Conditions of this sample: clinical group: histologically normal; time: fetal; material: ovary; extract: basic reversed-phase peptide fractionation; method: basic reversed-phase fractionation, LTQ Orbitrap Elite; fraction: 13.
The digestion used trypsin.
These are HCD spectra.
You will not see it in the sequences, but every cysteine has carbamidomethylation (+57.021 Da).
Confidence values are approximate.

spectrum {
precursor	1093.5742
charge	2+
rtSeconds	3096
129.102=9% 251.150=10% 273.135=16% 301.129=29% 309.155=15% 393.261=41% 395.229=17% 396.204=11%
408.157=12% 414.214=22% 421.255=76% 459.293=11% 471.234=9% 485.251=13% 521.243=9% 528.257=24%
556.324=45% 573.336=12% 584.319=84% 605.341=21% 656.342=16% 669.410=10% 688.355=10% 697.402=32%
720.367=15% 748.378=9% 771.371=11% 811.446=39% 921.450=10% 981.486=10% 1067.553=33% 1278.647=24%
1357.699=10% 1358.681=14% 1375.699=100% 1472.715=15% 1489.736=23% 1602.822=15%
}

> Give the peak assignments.
395.229 = y3, 656.342 = y5, 771.371 = y6, 1067.553 = y9, 1278.647 = y11, 1375.699 = y12, 688.355 = y12^2+, 1489.736 = y13, 1602.822 = y14, 421.255 = b4, 584.319 = b5, 697.402 = b6, 811.446 = b7, 129.102 = y1-H2O, 1357.699 = y12-H2O, 1358.681 = y12-NH3, 1472.715 = y13-NH3, 393.261 = a4, 556.324 = a5, 669.410 = a6, 251.150 = int IH, 273.135 = int HY-CO, 301.129 = int HY, 309.155 = int NPP, 414.214 = int IHY, 485.251 = int AIHY, 528.257 = int HYIN, 605.341 = int PPNPAK

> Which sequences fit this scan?
VAIHYINPPNPAKDNFTFK
Match confidence: secure

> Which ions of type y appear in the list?
y3, y5, y6, y9, y11, y12, y13 and y14.

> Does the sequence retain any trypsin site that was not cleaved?
1 missed: after K13.